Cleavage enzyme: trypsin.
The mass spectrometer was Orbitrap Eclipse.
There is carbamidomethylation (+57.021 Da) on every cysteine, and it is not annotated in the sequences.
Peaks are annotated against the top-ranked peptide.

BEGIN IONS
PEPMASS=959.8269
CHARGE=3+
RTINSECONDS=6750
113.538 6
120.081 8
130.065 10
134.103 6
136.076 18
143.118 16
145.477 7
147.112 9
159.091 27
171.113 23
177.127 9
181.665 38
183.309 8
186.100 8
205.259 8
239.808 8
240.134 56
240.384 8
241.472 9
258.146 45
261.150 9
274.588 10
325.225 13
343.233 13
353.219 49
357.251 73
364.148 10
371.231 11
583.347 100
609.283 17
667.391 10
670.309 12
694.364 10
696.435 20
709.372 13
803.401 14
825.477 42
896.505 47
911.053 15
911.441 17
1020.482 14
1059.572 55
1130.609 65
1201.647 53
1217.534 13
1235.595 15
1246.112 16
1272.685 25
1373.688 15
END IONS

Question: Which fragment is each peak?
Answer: 147.112 is y1 +K, 357.251 is y3 +PL, 583.347 is y5 +PE, 696.435 is y6 +L, 825.477 is y7 +E, 896.505 is y8 +A, 1059.572 is y9 +Y, 1130.609 is y10 +A, 1201.647 is y11 +A, 1272.685 is y12 +A, 171.113 is b2 +AV, 258.146 is b3 +S, 371.231 is b4 +L, 240.134 is b3-H2O, 353.219 is b4-H2O, 143.118 is a2, 343.233 is a4, 364.148 is internal-YAE, 136.076 is imm. Y, 159.091 is imm. W

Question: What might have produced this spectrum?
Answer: AVSLPSYGGSTLWANTAAAYAELPEPLK
Probability correct: 0.99

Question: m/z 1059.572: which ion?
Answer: Identity of m/z 1059.572: y9 - the last 9 residues (YAELPEPLK), charge 1+.

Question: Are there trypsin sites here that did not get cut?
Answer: It has none.

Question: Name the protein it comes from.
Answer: Alpha-ketoglutarate-dependent sulfate ester dioxygenase (Rv3406, P9WKZ1), residues 115 to 142.

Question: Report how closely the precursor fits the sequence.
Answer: Computed m/z 959.8272, giving -0.3 ppm error.